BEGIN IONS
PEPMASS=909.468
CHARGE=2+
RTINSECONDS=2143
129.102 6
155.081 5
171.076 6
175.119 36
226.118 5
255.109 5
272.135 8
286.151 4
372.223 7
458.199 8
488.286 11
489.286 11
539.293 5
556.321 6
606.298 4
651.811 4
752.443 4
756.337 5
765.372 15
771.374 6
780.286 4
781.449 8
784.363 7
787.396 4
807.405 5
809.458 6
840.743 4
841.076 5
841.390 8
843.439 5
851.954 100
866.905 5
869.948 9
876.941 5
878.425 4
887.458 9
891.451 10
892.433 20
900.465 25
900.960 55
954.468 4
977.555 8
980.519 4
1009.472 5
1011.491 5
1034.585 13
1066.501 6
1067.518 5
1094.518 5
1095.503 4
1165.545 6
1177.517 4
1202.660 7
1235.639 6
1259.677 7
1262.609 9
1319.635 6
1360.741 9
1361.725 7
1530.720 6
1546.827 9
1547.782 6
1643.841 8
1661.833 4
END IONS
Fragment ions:
851.954,y19²⁺
900.960,prec-NH3²⁺
175.119,y1
900.465,prec-H2O²⁺
1034.585,y12
489.286,y11²⁺
1262.609,b14
1360.741,y16
1546.827,y18
458.199,b4
841.390,b9
1643.841,b19
272.135,b2
977.555,y11
1259.677,y15
1202.660,y14
784.363,b8
1066.501,b12
809.458,y9
1319.635,b15
556.321,y6
155.081,internal GP
843.439,y19-NH3²⁺
1009.472,b11
226.118,internal GPA
539.293,y6-NH3
255.109,b2-NH3
286.151,y3-NH3
752.443,y8
651.811,b15-NH3²⁺
First choice: DRGETGPAGPAGPVGPVGAR
Probability correct: 0.99
Alternative assignments: nothing close
Modifications: none | Formula: C76H124N26O26 | Theoretical neutral mass: 1816.9180 Da | Share of listed intensity explained: 65% | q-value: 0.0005 | Neutral mass: 1816.921 Da | Specificity: one end was not made by the enzyme | Order taken from the database: G3-E4, P7-A8, P10-A11, P13-V14, P16-A19

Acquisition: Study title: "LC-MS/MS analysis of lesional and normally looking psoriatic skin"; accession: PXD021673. In terms of species, the sample is from Homo sapiens. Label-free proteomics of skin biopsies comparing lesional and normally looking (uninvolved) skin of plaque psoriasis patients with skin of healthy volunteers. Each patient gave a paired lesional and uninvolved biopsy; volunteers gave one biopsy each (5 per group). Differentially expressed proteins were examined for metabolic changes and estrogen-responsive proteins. Experimental condition: material: healthy skin; clinical group: healthy volunteer. Peptides were generated by digestion with trypsin. Tandem mass spectra were obtained on Q Exactive by means of HCD fragmentation.